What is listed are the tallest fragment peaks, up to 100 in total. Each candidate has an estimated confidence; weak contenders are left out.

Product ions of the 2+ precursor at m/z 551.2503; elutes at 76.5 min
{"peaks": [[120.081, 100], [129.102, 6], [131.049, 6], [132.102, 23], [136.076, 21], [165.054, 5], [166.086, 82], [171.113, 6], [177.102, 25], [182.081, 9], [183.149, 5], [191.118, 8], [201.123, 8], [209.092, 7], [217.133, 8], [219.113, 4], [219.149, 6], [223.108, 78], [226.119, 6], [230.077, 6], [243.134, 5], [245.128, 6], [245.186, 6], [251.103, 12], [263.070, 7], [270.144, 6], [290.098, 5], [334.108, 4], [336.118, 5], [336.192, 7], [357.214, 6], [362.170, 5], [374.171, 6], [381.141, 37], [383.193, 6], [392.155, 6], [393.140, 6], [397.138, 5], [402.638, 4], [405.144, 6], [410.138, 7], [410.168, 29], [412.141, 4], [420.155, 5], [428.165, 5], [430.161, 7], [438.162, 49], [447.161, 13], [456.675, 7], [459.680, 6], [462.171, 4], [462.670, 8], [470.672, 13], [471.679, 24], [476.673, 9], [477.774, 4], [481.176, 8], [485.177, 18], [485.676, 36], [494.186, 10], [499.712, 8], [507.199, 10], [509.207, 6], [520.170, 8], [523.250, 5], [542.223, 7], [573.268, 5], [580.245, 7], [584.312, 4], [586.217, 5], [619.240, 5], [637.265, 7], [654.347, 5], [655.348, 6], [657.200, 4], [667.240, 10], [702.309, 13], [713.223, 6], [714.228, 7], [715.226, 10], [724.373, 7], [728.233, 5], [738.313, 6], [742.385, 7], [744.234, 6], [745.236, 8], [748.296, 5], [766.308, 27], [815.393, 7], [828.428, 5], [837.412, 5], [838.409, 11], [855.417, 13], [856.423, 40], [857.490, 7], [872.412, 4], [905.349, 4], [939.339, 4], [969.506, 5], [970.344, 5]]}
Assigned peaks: 166.086 (y1 +F), 223.108 (y2 +G), 336.192 (y3 +I), 362.170 (b3 +VFD), 509.207 (b4 +M(+15.99)), 580.245 (b5 +A), 637.265 (b6 +G), 766.308 (b7 +E), 573.268 (b6-CH4SO), 702.309 (b7-CH4SO), 748.296 (b7-H2O), 815.393 (b8-CH4SO), 872.412 (b9-CH4SO), 219.149 (a2), 738.313 (a7), 334.108 (internal DM(+15.99)A), 405.144 (internal M(+15.99)AGE), 410.138 (internal FDM(+15.99)), 481.176 (internal FDM(+15.99)A), 120.081 (imm. F)
Leading candidate: VFDM(+15.99)AGEIGF
Certainty: high, 99%
Modifications: oxidation on M4 | Calculated monoisotopic mass: 1100.4848 Da | Precursor error: +1.1 ppm | Explained intensity: 34% | Protein's organism: Homo sapiens | Observed mass: 1100.486 Da

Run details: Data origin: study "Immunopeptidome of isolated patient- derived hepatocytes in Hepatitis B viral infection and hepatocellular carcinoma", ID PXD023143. The sample derives from Homo sapiens. Data were acquired on peptides that had not been treated with a protease. MS2 spectra: HCD, acquired on Orbitrap Fusion Lumos.